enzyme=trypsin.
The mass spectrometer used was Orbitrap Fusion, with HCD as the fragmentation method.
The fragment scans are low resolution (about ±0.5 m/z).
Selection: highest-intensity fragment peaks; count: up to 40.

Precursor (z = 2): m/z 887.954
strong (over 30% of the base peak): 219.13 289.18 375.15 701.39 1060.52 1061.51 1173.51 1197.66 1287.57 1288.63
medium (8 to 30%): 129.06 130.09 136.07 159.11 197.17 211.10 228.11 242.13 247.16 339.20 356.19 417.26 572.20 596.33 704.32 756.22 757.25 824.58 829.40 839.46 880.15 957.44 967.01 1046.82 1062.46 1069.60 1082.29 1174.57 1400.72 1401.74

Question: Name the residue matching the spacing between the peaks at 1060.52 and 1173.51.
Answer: The two peaks differ by 112.99; this matches leucine or isoleucine (L/I), residue mass 113.08.

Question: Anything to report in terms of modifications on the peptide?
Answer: No, nothing to report.

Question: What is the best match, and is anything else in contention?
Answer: {"FVQLNICQQGNIQGGR": "99%"}

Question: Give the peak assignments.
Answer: a2 at 219.13 | b2 at 247.16 | y3 at 289.18 | b3 at 375.15 | y4 at 417.26 | y7 at 701.39 | y8 at 829.40 | y9 at 957.44 | y10 at 1060.52 | y10 iso1 at 1061.51 | y11 at 1173.51 | y11 iso1 at 1174.57 | y12 at 1287.57 | y12 iso1 at 1288.63 | y13 at 1400.72 | y13 iso1 at 1401.74

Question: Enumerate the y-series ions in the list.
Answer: y3, y4, y7, y8, y9, y10, y11, y12 and y13.

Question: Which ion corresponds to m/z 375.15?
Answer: At m/z 375.15: b3, corresponding to the first 3 residues (FVQ), charge 1+.

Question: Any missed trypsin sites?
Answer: The peptide contains none.